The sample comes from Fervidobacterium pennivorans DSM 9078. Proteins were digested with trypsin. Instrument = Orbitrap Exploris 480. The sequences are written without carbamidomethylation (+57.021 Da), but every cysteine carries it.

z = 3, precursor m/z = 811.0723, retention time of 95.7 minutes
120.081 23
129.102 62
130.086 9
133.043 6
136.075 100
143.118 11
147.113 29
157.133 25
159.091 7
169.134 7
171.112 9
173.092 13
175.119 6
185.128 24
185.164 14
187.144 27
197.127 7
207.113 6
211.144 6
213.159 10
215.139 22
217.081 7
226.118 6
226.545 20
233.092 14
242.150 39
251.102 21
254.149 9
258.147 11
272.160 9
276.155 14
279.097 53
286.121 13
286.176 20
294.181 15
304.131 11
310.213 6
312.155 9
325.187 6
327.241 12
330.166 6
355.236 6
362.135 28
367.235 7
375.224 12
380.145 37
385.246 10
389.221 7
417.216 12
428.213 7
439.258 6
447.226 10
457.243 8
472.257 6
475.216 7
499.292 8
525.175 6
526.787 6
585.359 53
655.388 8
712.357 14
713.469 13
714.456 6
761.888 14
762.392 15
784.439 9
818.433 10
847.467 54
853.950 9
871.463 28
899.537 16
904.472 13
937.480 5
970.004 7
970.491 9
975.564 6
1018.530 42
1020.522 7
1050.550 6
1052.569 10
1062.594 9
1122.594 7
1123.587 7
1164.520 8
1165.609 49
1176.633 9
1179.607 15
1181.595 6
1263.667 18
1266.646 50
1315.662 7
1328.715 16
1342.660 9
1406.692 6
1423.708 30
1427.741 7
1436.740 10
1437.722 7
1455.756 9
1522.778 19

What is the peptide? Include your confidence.
YDTLMTAIVCSNYWKPIVEK
Estimated probability: 99%

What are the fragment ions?
136.075 (imm Y) | 129.102 (y1-H2O+) | 585.359 (y5+) | 279.097 (b2+) | 380.145 (b3+) | 1423.708 (y11+) | 147.113 (y1+) | 362.135 (b3-H2O+) | 251.102 (a2+) | 286.176 (int TAI) | 1522.778 (y12+) | 1263.667 (y10+) | 899.537 (y7+) | 762.392 (y12++ isotope) | 712.357 (y11++) | 276.155 (y2+) | 761.888 (y12++) | 286.121 (int MTA-H2O) | 904.472 (y15++) | 417.216 (int LMTA) | 375.224 (y3+) | 304.131 (int MTA) | 258.147 (y2-H2O+) | 385.246 (int TAIV) | 818.433 (y13++) | 447.226 (int TLMT) | 853.950 (y14++) | 130.086 (y1-NH3+) | 1062.594 (y8+) | 312.155 (int DTL-H2O) | 1176.633 (y9+) | 159.091 (imm W) | 475.216 (b4-H2O+) | 970.004 (y16++) | 133.043 (imm C(cam)) | 310.213 (int PIV) | 330.166 (int DTL) | 525.175 (int CSNY) | 439.258 (int PIVE) | 1406.692 (y11-NH3+)